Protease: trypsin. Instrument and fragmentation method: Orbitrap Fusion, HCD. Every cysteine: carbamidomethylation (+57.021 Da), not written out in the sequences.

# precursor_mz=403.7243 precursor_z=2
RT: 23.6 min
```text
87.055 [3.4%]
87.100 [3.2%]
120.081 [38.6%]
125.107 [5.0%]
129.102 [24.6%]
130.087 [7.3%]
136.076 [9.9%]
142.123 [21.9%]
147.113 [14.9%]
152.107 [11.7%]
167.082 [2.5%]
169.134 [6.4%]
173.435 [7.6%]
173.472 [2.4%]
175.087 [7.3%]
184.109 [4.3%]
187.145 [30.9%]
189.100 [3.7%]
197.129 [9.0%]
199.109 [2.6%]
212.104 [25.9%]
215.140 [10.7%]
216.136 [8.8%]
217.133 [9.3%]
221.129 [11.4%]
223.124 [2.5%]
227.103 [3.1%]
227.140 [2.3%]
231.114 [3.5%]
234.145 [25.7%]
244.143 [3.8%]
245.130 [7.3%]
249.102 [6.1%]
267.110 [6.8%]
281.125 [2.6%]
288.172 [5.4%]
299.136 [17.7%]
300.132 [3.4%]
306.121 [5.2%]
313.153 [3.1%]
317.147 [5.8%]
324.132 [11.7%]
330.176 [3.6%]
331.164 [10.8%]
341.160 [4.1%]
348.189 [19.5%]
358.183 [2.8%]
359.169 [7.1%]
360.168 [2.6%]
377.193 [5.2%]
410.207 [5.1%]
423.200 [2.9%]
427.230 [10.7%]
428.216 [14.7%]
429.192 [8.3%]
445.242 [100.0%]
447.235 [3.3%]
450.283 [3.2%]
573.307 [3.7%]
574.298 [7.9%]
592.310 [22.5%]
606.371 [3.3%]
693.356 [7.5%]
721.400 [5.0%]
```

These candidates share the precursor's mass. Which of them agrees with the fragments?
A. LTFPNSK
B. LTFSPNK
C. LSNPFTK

Answer: A

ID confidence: 0.99
Marked peaks:
imm(N) 87.055
imm(F) 120.081
y_1-H2O 129.102
y_1-NH3 130.087
y_1 147.113
int(PN-CO) 184.109
a_2 187.145
b_2-H2O 197.129
int(PN) 212.104
b_2 215.140
y_2-H2O 216.136
int(FP-CO) 217.133
y_4 2+ 223.124
y_2 234.145
int(FP) 245.130
int(PNS-H2O) 281.125
int(PNS) 299.136
y_3-H2O 330.176
y_3-NH3 331.164
y_3 348.189
int(FPN) 359.169
y_4-H2O 427.230
y_4-NH3 428.216
y_4 445.242
b_5 573.307
y_5-H2O 574.298
y_5 592.310
y_6 693.356